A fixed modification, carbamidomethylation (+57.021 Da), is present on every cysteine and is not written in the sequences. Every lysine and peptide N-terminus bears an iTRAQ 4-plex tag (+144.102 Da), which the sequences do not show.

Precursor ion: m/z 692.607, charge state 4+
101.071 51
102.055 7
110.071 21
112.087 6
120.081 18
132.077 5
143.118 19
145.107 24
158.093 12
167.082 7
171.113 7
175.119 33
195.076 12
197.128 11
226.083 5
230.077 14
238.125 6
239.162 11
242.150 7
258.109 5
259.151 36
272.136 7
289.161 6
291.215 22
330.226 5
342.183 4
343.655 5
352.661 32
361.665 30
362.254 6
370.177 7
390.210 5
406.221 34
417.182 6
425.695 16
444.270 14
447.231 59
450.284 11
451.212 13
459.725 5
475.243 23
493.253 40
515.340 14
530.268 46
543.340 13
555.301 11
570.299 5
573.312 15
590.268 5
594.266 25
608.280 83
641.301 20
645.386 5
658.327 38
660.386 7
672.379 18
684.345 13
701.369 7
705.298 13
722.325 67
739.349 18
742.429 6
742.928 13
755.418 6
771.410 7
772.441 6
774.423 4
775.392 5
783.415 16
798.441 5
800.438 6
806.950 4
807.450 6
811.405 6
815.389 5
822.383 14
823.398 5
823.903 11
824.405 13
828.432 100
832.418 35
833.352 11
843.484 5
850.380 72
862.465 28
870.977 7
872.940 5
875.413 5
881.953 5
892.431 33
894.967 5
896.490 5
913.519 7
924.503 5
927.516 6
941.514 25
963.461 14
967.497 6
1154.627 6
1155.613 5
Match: NFSDNQLQEGKNVIGLQM[+15.9949]GTNR
Confidence in the match: confident, 99%
Could also be: nothing close
Mods: oxidation on M18 | Molecular formula: C110[13C]6H191N35[15N]2O39S | Theoretical neutral mass: 2766.3963 Da | Share of listed intensity explained: 71% | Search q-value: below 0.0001 | Protein: Transgelin-2 (Tagln2, Q9WVA4) | Location: 161-182 | Neutral mass: 2766.399 Da | Residues the ladder does not order: Q8-E9, G10-K11, G15-L16
Fragment assignments: 101.071 is Imm-Q, 102.055 is Imm-E, 112.087 is Imm-R-NH3, 120.081 is Imm-F, 143.118 is internal-IG-CO, 158.093 is y(1)-NH3+, 171.113 is internal-IG, 175.119 is y(1)+, 230.077 is internal-DN, 242.150 is internal-QL, 258.109 is internal-QE, 259.151 is b(1)+, 272.136 is y(2)-NH3+, 289.161 is y(2)+, 330.226 is internal-GK, 352.661 is y(6)-H2O++, 361.665 is y(6)++, 390.210 is y(3)+, 406.221 is b(2)+, 444.270 is internal-GKN, 447.231 is y(4)+, 475.243 is b(3)-H2O+, 493.253 is b(3)+, 530.268 is y(5)-CH4SO+, 543.340 is internal-GKNV, 573.312 is internal-EGKN, 590.268 is b(4)-H2O+, 594.266 is y(5)+, 608.280 is b(4)+, 658.327 is y(6)-CH4SO+, 705.298 is b(5)-NH3+, 722.325 is b(5)+, 742.429 is y(13)-CH4SO++, 771.410 is y(7)-CH4SO+, 774.423 is y(13)++, 775.392 is b(11)++, 822.383 is a(6)+, 823.903 is b(12)-NH3++, 824.405 is b(12)-NH3++ M+1, 828.432 is y(8)-CH4SO+, 832.418 is b(12)++, 833.352 is b(6)-NH3+, 850.380 is b(6)+, 872.940 is b(13)-H2O++, 881.953 is b(13)++, 892.431 is y(8)+, 941.514 is y(9)-CH4SO+, 963.461 is b(7)+, 1154.627 is y(11)-CH4SO+

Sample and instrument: The sample was sourced from Mus musculus. Sample conditions: material: primary astrocytes; extract: singly phosphorylated peptides; fraction: 2. Protein cleavage by trypsin. Run on Q Exactive.